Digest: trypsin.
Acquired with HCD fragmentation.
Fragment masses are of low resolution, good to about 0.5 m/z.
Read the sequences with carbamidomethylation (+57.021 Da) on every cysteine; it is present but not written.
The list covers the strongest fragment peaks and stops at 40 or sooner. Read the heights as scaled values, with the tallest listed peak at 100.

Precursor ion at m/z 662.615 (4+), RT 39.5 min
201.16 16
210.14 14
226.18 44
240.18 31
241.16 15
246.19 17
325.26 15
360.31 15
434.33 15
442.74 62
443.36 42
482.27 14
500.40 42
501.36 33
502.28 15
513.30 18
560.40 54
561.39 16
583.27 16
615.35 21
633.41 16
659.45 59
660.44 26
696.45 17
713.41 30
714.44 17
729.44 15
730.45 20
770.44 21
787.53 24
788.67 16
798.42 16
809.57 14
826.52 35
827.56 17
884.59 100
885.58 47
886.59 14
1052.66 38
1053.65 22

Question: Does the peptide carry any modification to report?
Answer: The answer is no.

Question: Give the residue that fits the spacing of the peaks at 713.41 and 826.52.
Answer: The gap is 113.11, which matches leucine or isoleucine (L/I), residue mass 113.08.

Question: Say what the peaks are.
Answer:
246.19  y2 +VK
360.31  y3 +N
560.40  y5 +SL
659.45  y6 +V
787.53  y7 +Q
884.59  y8 +P
442.74  y8^2+
1052.66  y10 +PA
513.30  y14^3+
713.41  b6
826.52  b7 +L
482.27  b8^2+ +H
770.44  y7-NH3
240.18  b2-H2O
583.27  b5-NH3
696.45  b6-NH3
809.57  b7-NH3
798.42  b13^2+ or a7
561.39  y5 13C
660.44  y6 13C
714.44  b6 13C
827.56  b7 13C
885.58  y8 13C
1053.65  y10 13C

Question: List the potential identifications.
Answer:
1) KEVENLLHFVEKEPAPQVSLNVK (almost certain, 99%)

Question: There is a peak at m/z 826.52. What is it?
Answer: m/z 826.52 represents b7, namely the first 7 residues (KEVENLL), charge 1+.

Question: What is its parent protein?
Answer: Helicase ARIP4 (RAD54L2, Q9Y4B4), residues 901 to 923.